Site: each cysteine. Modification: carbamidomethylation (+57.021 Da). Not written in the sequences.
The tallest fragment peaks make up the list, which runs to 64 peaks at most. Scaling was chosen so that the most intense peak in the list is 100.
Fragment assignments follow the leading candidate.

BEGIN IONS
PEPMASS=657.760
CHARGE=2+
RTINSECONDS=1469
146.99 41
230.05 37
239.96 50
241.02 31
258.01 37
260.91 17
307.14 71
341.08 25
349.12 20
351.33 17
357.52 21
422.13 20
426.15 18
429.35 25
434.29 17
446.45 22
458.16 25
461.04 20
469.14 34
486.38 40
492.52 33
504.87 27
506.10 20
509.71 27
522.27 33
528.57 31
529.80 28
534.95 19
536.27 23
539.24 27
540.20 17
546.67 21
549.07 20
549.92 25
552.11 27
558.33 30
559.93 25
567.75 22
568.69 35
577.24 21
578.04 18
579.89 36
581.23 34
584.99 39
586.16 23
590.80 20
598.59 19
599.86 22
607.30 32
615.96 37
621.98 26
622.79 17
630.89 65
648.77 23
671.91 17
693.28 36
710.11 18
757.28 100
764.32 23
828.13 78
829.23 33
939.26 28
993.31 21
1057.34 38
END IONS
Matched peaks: 146.99 is y1 +K, 307.14 is y2 +C, 422.13 is y3 +D, 757.28 is y6 +GM(ox)M, 828.13 is y7 +A, 1057.34 is y9 +TQ, 258.01 is b2 +EQ, 558.33 is b5 +TQA, 939.26 is y8-NH3, 239.96 is b2-H2O, 341.08 is b3-H2O, 469.14 is b4-H2O, 230.05 is a2, 648.77 is precursor-H2O++, 829.23 is y7 M+1
Peptide matches:
#1 EQTQAGM(ox)MDCK, probability 55%
#2 EQTQAGMM(ox)DCK, probability 45%
Protein match: Elongation factor Ts (tsf, D6GRY0)
Position in protein: 13-23
Organism: Filifactor alocis
Precursor neutral mass: 1313.505 Da

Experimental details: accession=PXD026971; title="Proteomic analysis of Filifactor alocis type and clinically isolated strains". Sample organism: Filifactor alocis. Sample details: material: cells; medium: fastidious anaerobe agar; time: 3 days; extract: tryptic digest (PreOmics iST). Protease for the digest: trypsin. Instrument: Orbitrap Fusion, HCD. Fragments were measured at unit resolution, so match them within 0.5 m/z.